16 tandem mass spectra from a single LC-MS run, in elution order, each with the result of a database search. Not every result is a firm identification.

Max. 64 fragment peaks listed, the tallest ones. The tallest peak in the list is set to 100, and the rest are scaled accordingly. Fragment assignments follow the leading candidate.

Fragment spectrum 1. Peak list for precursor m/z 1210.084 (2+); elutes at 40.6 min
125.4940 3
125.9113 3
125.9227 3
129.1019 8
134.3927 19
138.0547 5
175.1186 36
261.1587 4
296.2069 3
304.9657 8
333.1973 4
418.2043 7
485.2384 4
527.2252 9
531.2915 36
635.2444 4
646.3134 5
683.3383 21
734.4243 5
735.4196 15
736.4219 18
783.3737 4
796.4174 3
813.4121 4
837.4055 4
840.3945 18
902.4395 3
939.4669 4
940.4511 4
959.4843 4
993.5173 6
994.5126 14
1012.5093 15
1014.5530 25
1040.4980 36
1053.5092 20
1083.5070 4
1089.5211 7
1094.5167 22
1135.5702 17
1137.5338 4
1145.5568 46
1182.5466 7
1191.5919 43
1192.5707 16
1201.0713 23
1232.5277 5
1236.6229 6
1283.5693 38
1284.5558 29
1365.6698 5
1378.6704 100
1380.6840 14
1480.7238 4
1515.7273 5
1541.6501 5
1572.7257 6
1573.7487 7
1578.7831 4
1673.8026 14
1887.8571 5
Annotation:
* 175.1186 = y1
* 418.2043 = y4
* 485.2384 = b5-H2O
* 531.2915 = y5
* 646.3134 = y6
* 683.3383 = b13²⁺
* 783.3737 = y7
* 837.4055 = y16²⁺
* 840.3945 = y8
* 939.4669 = y9
* 1012.5093 = a10
* 1040.4980 = b10
* 1053.5092 = y10
* 1137.5338 = b11
* 1182.5466 = y11
* 1201.0713 = p-NH3²⁺
* 1236.6229 = b12
* 1365.6698 = b13
* 1378.6704 = y13
* 1515.7273 = y14
* 1572.7257 = y15
* 1578.7831 = b15
* 1673.8026 = y16
* 1887.8571 = b18
Peptide candidates:
  ITSNSLETGHPVENVGHDLGGER with an M+1 precursor (very strong)
Cleavages seen: 14 of 22
Taxon: Mus musculus
Measured neutral mass: 2418.153 Da (M+1 peak)

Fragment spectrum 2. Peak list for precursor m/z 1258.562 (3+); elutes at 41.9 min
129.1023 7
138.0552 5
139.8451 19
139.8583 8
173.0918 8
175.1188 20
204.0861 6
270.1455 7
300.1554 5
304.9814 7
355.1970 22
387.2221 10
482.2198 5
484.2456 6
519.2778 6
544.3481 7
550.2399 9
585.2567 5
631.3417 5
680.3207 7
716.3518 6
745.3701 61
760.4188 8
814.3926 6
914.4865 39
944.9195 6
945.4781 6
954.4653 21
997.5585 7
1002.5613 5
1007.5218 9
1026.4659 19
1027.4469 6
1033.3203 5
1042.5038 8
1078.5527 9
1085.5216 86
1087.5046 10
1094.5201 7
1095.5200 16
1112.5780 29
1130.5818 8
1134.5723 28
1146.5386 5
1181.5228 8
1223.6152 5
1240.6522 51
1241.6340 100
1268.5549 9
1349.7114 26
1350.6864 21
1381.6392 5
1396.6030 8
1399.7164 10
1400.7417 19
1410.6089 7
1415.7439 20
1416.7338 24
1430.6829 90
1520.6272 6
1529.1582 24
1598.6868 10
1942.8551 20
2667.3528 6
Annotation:
* 173.0918 = b2
* 175.1188 = y1
* 550.2399 = y4
* 585.2567 = b6-NH3
* 1087.5046 = b21²⁺
* 1181.5228 = y10
* 1268.5549 = y11
* 1396.6030 = y12
* 1520.6272 = y28-NH3²⁺
* 1529.1582 = y28²⁺
* 1598.6868 = y14
* 1942.8551 = y18
Peptide candidates:
  TALDNSLPSDHENLQGHSGSLSDQSSETSQVSQC[Carbamidomethyl]R with an M+2 precursor (strong)
Cleavages seen: 9 of 34
Taxon: Mus musculus
Measured neutral mass: 3772.664 Da (M+2 peak)

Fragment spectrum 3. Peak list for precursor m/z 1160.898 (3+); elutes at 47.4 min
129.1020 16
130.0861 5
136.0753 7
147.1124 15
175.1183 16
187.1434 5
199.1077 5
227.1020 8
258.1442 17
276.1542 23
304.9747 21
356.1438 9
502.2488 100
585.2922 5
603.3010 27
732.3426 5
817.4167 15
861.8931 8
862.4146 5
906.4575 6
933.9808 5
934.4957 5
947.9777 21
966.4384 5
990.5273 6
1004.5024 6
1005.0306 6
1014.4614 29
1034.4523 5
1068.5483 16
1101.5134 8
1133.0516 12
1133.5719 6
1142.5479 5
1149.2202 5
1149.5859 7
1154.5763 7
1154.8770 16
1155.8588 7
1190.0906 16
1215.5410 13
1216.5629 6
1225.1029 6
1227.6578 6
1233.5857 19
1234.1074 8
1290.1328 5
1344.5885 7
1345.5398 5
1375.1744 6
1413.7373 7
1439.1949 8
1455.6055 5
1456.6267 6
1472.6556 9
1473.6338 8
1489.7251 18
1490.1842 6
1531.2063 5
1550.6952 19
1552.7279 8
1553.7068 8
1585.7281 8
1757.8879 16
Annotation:
* 129.1020 = y1-H2O
* 130.0861 = y1-NH3
* 147.1124 = y1
* 187.1434 = a2
* 199.1077 = internal TP
* 227.1020 = internal PE
* 258.1442 = y2-H2O
* 276.1542 = y2
* 356.1438 = internal PEE
* 502.2488 = y4
* 585.2922 = y5-H2O
* 603.3010 = y5
* 732.3426 = y6
* 817.4167 = b8
* 861.8931 = y15²⁺
* 947.9777 = b19²⁺
* 1014.4614 = y9
* 1068.5483 = b21²⁺
* 1101.5134 = y10
* 1154.5763 = p-H2O³⁺
* 1154.8770 = p-NH3³⁺
* 1190.0906 = b23²⁺
* 1215.5410 = y11
* 1225.1029 = b24-NH3²⁺
* 1227.6578 = b12
* 1344.5885 = y12
* 1439.1949 = b28²⁺
* 1455.6055 = y13-NH3
* 1472.6556 = y13
* 1489.7251 = b29²⁺
* 1552.7279 = y29-NH3²⁺
* 1585.7281 = y14
* 1757.8879 = b18
Peptide candidates:
  LTGSSSQRPSLLSVTGGEHLQENSPGQETPEEK with an M+1 precursor (strong)
Cleavages seen: 14 of 32
Taxon: Mus musculus
Measured neutral mass: 3479.672 Da (M+1 peak)

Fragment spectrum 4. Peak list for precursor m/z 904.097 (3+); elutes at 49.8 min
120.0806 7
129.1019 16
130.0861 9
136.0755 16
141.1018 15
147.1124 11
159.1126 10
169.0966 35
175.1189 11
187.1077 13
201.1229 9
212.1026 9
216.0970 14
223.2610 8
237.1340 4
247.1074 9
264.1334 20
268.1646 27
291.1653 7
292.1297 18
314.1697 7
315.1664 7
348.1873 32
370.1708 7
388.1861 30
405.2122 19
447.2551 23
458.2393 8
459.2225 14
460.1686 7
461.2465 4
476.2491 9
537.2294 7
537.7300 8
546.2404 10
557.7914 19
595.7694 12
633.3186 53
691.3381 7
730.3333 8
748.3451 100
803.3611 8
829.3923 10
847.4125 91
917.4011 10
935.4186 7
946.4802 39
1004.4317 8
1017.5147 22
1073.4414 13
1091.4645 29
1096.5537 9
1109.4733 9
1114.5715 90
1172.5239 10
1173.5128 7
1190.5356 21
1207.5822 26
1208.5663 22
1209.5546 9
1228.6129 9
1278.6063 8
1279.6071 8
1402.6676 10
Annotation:
* 129.1019 = y1-H2O
* 130.0861 = y1-NH3
* 136.0755 = imm Y
* 141.1018 = internal PA-CO
* 147.1124 = y1
* 159.1126 = internal SV-CO
* 169.0966 = internal PA
* 187.1077 = internal SV
* 212.1026 = internal NP
* 216.0970 = internal SQ
* 264.1334 = a2
* 268.1646 = internal PAV
* 291.1653 = y3
* 292.1297 = b2
* 314.1697 = internal VVN[Deamidated]
* 348.1873 = y4
* 370.1708 = internal SNPA
* 388.1861 = b3-NH3
* 405.2122 = b3
* 447.2551 = y5
* 458.2393 = b4-H2O
* 459.2225 = b4-NH3
* 460.1686 = internal SQED
* 476.2491 = b4
* 557.7914 = y12²⁺
* 633.3186 = y7
* 691.3381 = b6
* 730.3333 = y8-H2O
* 748.3451 = y8
* 803.3611 = b7-NH3
* 847.4125 = y9
* 917.4011 = b8-H2O
* 946.4802 = y10
* 1004.4317 = b9-H2O
* 1017.5147 = y11
* 1091.4645 = b10-H2O
* 1096.5537 = y12-H2O
* 1109.4733 = b10
* 1114.5715 = y12
* 1190.5356 = b11-H2O
* 1228.6129 = y13
* 1402.6676 = y15
Peptide candidates:
  QYLASQEDSSVVSSNPAVVN[Deamidated]GEVGGSK with an M+1 precursor (strong)
Cleavages seen: 17 of 26
Taxon: Mus musculus
Measured neutral mass: 2709.269 Da (M+1 peak)

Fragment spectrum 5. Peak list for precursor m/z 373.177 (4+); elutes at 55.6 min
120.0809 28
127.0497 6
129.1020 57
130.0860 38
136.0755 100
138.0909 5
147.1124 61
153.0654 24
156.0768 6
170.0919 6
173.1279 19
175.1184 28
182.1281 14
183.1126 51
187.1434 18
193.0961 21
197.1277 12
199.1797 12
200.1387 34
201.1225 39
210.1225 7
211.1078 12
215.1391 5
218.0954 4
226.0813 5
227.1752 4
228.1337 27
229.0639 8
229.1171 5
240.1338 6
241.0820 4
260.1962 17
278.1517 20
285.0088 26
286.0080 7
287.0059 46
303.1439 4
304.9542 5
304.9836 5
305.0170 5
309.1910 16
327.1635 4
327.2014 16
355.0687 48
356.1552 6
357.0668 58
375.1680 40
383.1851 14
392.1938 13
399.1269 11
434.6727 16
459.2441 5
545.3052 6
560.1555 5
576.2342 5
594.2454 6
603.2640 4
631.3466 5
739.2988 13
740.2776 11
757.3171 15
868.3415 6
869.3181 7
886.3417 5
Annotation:
* 129.1020 = y1-H2O
* 130.0860 = y1-NH3
* 136.0755 = imm Y
* 147.1124 = y1
* 200.1387 = a2
* 210.1225 = b2-H2O
* 211.1078 = b2-NH3
* 228.1337 = b2
* 278.1517 = y2
* 309.1910 = b3-H2O
* 327.2014 = b3
* 375.1680 = y3-NH3
* 392.1938 = y3
* 576.2342 = b6-H2O
* 594.2454 = b6
* 739.2988 = b7-H2O
* 740.2776 = b7-NH3
* 757.3171 = b7
* 868.3415 = b8-H2O
* 869.3181 = b8-NH3
* 886.3417 = b8
Peptide candidates:
  QVVEGGYEVLNMK, carrying an aluminium ion in place of three protons (+23.958 Da) at an undetermined site (strong)
Taxon: Mus musculus
Measured neutral mass: 1488.679 Da

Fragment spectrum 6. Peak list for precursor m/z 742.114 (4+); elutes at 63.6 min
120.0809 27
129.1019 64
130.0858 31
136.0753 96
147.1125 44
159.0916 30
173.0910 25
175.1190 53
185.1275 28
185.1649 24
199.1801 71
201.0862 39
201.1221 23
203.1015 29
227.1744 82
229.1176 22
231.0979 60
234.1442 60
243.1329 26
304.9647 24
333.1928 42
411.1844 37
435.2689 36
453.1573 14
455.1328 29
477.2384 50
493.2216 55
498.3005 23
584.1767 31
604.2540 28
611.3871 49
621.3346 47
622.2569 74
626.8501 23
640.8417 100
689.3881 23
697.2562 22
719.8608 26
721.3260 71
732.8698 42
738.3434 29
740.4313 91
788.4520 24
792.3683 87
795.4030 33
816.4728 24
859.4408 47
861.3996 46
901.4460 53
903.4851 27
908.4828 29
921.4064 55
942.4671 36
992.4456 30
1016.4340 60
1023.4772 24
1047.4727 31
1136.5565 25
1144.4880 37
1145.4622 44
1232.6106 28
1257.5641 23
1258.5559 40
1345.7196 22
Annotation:
* 120.0809 = b2-NH3²⁺
* 129.1019 = y1-H2O
* 130.0858 = y1-NH3
* 136.0753 = imm Y
* 147.1125 = y1
* 159.0916 = imm W
* 333.1928 = y2
* 493.2216 = y3
* 498.3005 = b4
* 604.2540 = y4-H2O
* 611.3871 = b5
* 622.2569 = y4
* 721.3260 = y5
* 740.4313 = b6
* 792.3683 = y6
* 859.4408 = b14²⁺
* 903.4851 = b7
* 921.4064 = y7
* 942.4671 = b16-H2O²⁺
* 992.4456 = y8
* 1232.6106 = b10
* 1345.7196 = b11
Peptide candidates:
  RVELIEYQSNIKEDPSAAEAVEC[Carbamidomethyl]WK with an M+1 precursor (very strong)
Cleavages seen: 15 of 24
Taxon: Mus musculus
Measured neutral mass: 2964.427 Da (M+1 peak)

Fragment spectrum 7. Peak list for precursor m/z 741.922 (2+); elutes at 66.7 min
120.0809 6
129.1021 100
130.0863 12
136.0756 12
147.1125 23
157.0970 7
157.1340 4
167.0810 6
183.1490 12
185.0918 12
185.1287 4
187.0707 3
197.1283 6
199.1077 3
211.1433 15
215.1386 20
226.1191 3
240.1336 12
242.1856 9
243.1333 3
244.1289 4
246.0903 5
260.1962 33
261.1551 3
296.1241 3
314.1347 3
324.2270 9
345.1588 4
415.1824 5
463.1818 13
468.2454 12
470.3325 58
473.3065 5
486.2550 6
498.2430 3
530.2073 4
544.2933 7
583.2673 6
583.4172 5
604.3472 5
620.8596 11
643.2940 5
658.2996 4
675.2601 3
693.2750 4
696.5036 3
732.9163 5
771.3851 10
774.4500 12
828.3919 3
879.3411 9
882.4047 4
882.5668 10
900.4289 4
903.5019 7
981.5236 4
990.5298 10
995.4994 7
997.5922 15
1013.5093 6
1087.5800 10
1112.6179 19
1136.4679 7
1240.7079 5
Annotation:
* 129.1021 = y1-H2O
* 130.0863 = y1-NH3
* 147.1125 = y1
* 183.1490 = internal LP-CO
* 187.0707 = internal GE
* 211.1433 = internal LP
* 215.1386 = a2
* 242.1856 = y2-H2O
* 243.1333 = b2
* 244.1289 = internal KD
* 260.1962 = y2
* 324.2270 = internal LLP
* 415.1824 = internal N[Deamidated]GEL
* 468.2454 = b4-H2O
* 470.3325 = y4
* 486.2550 = b4
* 583.2673 = b5-H2O
* 583.4172 = y5
* 620.8596 = y11²⁺
* 658.2996 = b6
* 696.5036 = y6
* 732.9163 = p-H2O²⁺
* 882.5668 = y8
* 900.4289 = b8
* 995.4994 = b9-H2O
* 997.5922 = y9
* 1013.5093 = b9
* 1112.6179 = y10
* 1240.7079 = y11
Peptide candidates:
  ELKDN[Deamidated]GELLPILK (very strong)
Cleavages seen: 10 of 12
Taxon: Mus musculus
Measured neutral mass: 1481.829 Da

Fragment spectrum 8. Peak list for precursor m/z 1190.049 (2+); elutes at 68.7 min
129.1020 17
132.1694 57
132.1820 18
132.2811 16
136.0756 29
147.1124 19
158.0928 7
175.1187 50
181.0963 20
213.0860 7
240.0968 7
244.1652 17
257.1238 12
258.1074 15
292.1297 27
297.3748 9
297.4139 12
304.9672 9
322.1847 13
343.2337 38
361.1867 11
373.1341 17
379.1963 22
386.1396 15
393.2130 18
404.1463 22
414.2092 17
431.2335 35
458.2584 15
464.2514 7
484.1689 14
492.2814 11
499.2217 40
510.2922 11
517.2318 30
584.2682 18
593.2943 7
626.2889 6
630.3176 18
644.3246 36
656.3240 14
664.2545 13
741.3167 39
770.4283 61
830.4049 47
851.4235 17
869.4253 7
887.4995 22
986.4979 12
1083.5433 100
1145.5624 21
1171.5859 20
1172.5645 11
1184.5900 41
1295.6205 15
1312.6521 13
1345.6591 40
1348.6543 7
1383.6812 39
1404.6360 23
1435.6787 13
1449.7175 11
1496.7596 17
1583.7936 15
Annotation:
* 129.1020 = y1-H2O
* 136.0756 = imm Y
* 147.1124 = y1
* 292.1297 = b2
* 343.2337 = y3
* 373.1341 = internal QED
* 458.2584 = y4
* 626.2889 = internal PGVWGE
* 644.3246 = y6
* 664.2545 = b5
* 830.4049 = y7
* 986.4979 = y9
* 1083.5433 = y10
* 1184.5900 = y11
* 1295.6205 = y12-NH3
* 1312.6521 = y12
* 1383.6812 = y13
* 1496.7596 = y14
* 1583.7936 = y15
Peptide candidates:
  YQQEDMSLAQTPGVWGEDPVK with an M+1 precursor (very strong)
Cleavages seen: 14 of 20
Taxon: Mus musculus
Measured neutral mass: 2378.083 Da (M+1 peak)

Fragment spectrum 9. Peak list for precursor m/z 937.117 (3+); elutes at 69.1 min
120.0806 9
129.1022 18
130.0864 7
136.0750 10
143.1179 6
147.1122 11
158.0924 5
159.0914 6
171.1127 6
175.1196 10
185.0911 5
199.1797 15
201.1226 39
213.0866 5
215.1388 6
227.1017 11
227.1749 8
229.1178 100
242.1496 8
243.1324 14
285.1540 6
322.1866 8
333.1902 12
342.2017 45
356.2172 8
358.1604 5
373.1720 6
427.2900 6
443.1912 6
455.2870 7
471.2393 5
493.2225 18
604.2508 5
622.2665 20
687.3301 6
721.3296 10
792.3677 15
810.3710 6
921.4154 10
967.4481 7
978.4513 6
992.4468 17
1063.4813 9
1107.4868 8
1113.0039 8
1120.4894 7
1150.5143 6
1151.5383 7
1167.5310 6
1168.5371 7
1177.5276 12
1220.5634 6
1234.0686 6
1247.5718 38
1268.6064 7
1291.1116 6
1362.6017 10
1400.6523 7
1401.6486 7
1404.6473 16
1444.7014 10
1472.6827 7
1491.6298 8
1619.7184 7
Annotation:
* 129.1022 = y1-H2O
* 130.0864 = y1-NH3
* 136.0750 = imm Y
* 143.1179 = internal AV-CO
* 147.1122 = y1
* 159.0914 = imm W
* 171.1127 = internal AV
* 185.0911 = internal PS
* 199.1797 = internal LI-CO
* 201.1226 = a2
* 213.0866 = internal DP
* 215.1388 = internal EL-CO
* 227.1749 = internal LI
* 229.1178 = b2
* 243.1324 = internal EL
* 333.1902 = y2
* 342.2017 = b3
* 356.2172 = internal ELI
* 373.1720 = internal KED
* 427.2900 = a4
* 455.2870 = b4
* 493.2225 = y3
* 604.2508 = y4-H2O
* 622.2665 = y4
* 721.3296 = y5
* 792.3677 = y6
* 810.3710 = y14²⁺
* 921.4154 = y7
* 967.4481 = y17²⁺
* 992.4468 = y8
* 1063.4813 = y9
* 1113.0039 = y19²⁺
* 1150.5143 = y10
* 1168.5371 = y20-H2O²⁺
* 1177.5276 = y20²⁺
* 1234.0686 = y21²⁺
* 1247.5718 = y11
* 1362.6017 = y12
* 1491.6298 = y13
* 1619.7184 = y14
Peptide candidates:
  VELIEYQSNIKEDPSAAEAVEC[Carbamidomethyl]WK with an M+1 precursor (very strong)
Cleavages seen: 19 of 23
Taxon: Mus musculus
Measured neutral mass: 2808.329 Da (M+1 peak)

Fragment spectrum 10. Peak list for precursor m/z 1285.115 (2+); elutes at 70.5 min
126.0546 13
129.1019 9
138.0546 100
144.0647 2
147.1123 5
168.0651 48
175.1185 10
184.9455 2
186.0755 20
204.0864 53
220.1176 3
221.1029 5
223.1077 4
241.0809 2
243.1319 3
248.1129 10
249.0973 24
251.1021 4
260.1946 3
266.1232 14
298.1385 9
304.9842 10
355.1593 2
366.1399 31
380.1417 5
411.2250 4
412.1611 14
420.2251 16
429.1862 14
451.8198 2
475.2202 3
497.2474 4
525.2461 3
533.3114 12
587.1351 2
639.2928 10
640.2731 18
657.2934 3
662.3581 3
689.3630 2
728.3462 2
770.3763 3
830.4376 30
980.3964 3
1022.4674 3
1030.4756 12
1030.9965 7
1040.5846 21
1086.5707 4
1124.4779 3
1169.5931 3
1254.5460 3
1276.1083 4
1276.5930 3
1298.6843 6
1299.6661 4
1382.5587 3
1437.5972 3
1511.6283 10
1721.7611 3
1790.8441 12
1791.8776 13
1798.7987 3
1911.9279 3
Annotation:
* 129.1019 = y1-H2O
* 147.1123 = y1
* 248.1129 = b2-H2O
* 249.0973 = b2-NH3
* 260.1946 = y2
* 266.1232 = b2
* 298.1385 = internal PAE
* 355.1593 = internal QEP
* 411.2250 = internal LPAE
* 412.1611 = b3-NH3
* 420.2251 = y3
* 429.1862 = b3
* 525.2461 = b4-NH3
* 533.3114 = y4
* 639.2928 = b5-H2O
* 640.2731 = b5-NH3
* 657.2934 = b5
* 662.3581 = y5
* 770.3763 = b6
* 830.4376 = y7
* 1040.5846 = y9
* 1124.4779 = b9-H2O
* 1276.1083 = p-NH3²⁺
* 1382.5587 = b11-NH3
* 1511.6283 = b12-NH3
* 1721.7611 = b14-NH3
* 1911.9279 = y16
Peptide candidates:
  QHYIDLNEEEQEPLPAELC[Carbamidomethyl]LK with an M+1 precursor (very strong)
Cleavages seen: 11 of 20
Taxon: Mus musculus
Measured neutral mass: 2568.215 Da (M+1 peak)

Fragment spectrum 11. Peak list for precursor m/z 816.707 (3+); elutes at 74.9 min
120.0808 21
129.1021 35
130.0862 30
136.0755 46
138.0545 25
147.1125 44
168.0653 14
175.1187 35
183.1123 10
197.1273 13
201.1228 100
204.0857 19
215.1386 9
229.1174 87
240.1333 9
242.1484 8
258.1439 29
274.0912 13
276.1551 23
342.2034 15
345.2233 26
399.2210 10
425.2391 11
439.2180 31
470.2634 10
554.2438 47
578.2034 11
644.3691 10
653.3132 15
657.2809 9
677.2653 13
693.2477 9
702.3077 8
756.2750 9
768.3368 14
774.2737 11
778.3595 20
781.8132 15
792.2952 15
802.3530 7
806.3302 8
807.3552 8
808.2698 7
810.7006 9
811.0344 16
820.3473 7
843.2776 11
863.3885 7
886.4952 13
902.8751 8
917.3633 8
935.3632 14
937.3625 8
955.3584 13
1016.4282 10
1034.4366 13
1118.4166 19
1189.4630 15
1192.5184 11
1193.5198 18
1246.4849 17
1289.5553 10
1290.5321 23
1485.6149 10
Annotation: no assignments
Peptide candidates: unidentified
Measured neutral mass: 2447.099 Da

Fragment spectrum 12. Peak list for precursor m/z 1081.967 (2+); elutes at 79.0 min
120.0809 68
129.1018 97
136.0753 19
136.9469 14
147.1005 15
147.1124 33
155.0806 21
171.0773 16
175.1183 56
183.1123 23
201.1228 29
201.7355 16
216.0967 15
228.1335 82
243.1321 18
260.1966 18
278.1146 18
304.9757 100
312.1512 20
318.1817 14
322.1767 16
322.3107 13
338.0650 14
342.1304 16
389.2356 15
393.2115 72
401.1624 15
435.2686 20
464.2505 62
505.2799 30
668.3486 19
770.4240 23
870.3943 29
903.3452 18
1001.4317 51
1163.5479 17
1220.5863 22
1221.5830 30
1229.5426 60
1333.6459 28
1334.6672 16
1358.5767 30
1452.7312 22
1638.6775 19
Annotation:
* 129.1018 = y1-H2O
* 136.0753 = imm Y
* 147.1124 = y1
* 228.1335 = b2
* 260.1966 = y2
* 312.1512 = b3-NH3
* 505.2799 = y4
* 668.3486 = y5
* 870.3943 = y7
* 1001.4317 = y8
* 1229.5426 = y10
* 1358.5767 = y11
Peptide candidates:
  LNTN[Deamidated]TEMEEVMSDYNMLK (moderate)
  LNTNTEMEEVMSDYNMLK with an M+1 precursor (very weak)
  LN[Deamidated]TNTEMEEVMSDYNMLK (very weak)
Taxon: Mus musculus
Measured neutral mass: 2161.919 Da

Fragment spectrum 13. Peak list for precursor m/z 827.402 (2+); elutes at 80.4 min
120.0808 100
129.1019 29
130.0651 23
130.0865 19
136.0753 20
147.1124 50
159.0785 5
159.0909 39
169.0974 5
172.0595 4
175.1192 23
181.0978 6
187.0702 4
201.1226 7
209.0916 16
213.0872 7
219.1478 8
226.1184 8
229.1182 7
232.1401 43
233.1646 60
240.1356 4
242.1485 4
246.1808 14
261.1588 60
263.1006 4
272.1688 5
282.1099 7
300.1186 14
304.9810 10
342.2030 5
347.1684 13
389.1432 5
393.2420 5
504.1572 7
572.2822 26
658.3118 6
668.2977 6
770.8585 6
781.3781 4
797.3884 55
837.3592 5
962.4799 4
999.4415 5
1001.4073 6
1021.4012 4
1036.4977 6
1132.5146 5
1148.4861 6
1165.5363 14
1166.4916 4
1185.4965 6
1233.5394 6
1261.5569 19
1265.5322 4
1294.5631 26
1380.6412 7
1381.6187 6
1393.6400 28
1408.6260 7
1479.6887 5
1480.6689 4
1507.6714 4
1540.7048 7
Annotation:
* 120.0808 = imm F
* 129.1019 = y1-H2O
* 130.0865 = y1-NH3
* 136.0753 = imm Y
* 147.1124 = y1
* 201.1226 = internal SI
* 229.1182 = internal VE
* 233.1646 = a2
* 246.1808 = y2
* 261.1588 = b2
* 770.8585 = y12²⁺
* 1036.4977 = y8
* 1132.5146 = b9
* 1165.5363 = y9
* 1261.5569 = b10
* 1294.5631 = y10
* 1393.6400 = y11
* 1408.6260 = b11
* 1540.7048 = y12
Peptide candidates:
  IFVEESIYEEFVK + a sodium ion in place of a proton (+21.982 Da) (site open) (strong)
Taxon: Mus musculus
Measured neutral mass: 1652.789 Da

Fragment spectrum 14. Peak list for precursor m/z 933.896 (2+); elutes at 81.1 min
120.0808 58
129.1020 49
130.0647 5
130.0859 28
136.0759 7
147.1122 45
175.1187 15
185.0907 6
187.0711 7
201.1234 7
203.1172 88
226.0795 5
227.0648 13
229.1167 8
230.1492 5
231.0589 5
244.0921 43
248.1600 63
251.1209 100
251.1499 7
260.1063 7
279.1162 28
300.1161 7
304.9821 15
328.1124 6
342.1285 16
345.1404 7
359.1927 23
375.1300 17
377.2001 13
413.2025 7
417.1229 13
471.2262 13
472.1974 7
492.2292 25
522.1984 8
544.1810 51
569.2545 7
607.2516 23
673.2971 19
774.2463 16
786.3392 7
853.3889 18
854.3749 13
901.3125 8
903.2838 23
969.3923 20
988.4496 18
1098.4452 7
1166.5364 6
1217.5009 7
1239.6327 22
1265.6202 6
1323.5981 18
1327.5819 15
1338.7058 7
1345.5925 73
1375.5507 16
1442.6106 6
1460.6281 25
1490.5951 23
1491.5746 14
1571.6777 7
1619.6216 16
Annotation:
* 120.0808 = imm F
* 129.1020 = y1-H2O
* 130.0859 = y1-NH3
* 147.1122 = y1
* 230.1492 = y2-H2O
* 231.0589 = internal DD
* 248.1600 = y2
* 251.1209 = a2
* 260.1063 = internal MQ
* 279.1162 = b2
* 359.1927 = y3-H2O
* 377.2001 = y3
* 471.2262 = internal PMEI
* 492.2292 = y4
* 544.1810 = b4
* 607.2516 = y5
* 786.3392 = y13-NH3²⁺
* 853.3889 = y7
* 901.3125 = b7
* 1323.5981 = y11
* 1375.5507 = b11
* 1442.6106 = y12-H2O
* 1460.6281 = y12
* 1490.5951 = b12
* 1571.6777 = y13-NH3
* 1619.6216 = b13
Peptide candidates:
  FMQDPMEIFVDDETK with a sodium ion in place of a proton (+21.982 Da) (unlocalised) (strong)
Taxon: Mus musculus
Measured neutral mass: 1865.777 Da

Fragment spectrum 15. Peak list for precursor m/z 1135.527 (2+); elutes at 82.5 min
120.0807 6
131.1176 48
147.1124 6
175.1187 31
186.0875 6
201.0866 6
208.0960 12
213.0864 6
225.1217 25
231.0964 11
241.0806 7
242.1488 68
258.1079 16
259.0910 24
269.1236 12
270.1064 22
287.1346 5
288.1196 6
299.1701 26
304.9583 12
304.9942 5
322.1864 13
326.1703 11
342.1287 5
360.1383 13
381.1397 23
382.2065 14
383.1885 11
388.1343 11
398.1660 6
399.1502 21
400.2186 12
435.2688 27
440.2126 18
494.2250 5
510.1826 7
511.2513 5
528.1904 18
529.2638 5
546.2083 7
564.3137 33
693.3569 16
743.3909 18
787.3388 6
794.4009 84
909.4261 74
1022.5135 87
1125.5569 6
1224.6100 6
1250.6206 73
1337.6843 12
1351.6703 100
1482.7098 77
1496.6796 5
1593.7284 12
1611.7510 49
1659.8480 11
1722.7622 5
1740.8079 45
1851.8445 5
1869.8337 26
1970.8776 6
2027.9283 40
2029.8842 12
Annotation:
* 120.0807 = imm F
* 175.1187 = y1
* 186.0875 = internal QG
* 213.0864 = internal TE-H2O
* 225.1217 = b2-NH3
* 231.0964 = internal TE
* 241.0806 = internal EE-H2O
* 242.1488 = b2
* 259.0910 = internal EE
* 269.1236 = internal QGT-H2O
* 270.1064 = internal GTE-H2O
* 287.1346 = internal QGT
* 288.1196 = internal GTE
* 299.1701 = b3
* 322.1864 = y2
* 342.1287 = internal TEE-H2O
* 360.1383 = internal TEE
* 382.2065 = b4-H2O
* 383.1885 = b4-NH3
* 388.1343 = internal EEE
* 400.2186 = b4
* 435.2688 = y3
* 511.2513 = b5-H2O
* 529.2638 = b5
* 564.3137 = y4
* 693.3569 = y5
* 787.3388 = b7
* 794.4009 = y6
* 909.4261 = y7
* 1022.5135 = y8
* 1250.6206 = y10
* 1351.6703 = y11
* 1482.7098 = y12
* 1593.7284 = y13-H2O
* 1611.7510 = y13
* 1740.8079 = y14
* 1851.8445 = y15-H2O
* 1869.8337 = y15
* 1970.8776 = y16
Peptide candidates:
  LQGTEEEMTDIIDTEELFR with an M+1 precursor (very strong)
Cleavages seen: 16 of 18
Taxon: Mus musculus
Measured neutral mass: 2269.039 Da (M+1 peak)

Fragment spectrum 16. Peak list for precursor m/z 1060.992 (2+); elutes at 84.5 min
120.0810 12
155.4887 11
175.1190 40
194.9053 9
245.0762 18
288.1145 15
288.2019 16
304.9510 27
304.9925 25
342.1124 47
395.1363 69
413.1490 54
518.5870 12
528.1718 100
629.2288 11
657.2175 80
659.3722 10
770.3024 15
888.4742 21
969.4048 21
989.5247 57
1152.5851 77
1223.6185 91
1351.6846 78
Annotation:
* 175.1190 = y1
* 245.0762 = internal DE
* 288.2019 = y2
* 342.1124 = b3
* 395.1363 = b4-H2O
* 413.1490 = b4
* 528.1718 = b5
* 657.2175 = b6
* 659.3722 = y5
* 770.3024 = b7
* 888.4742 = y7
* 969.4048 = b9
* 989.5247 = y8
* 1152.5851 = y9
* 1223.6185 = y10
* 1351.6846 = y11
Peptide candidates:
  C[Pyro-carbamidomethyl]PTADELQAYTTQLEELR (moderate)
Measured neutral mass: 2119.969 Da

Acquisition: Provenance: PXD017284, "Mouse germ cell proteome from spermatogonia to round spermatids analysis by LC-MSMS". Sample organism: Mus musculus. Sample details: material: male germ cells; time: round spermatids; fraction: fraction 1. Digestion was done with trypsin. Instrument: Q Exactive HF (fragmentation by HCD).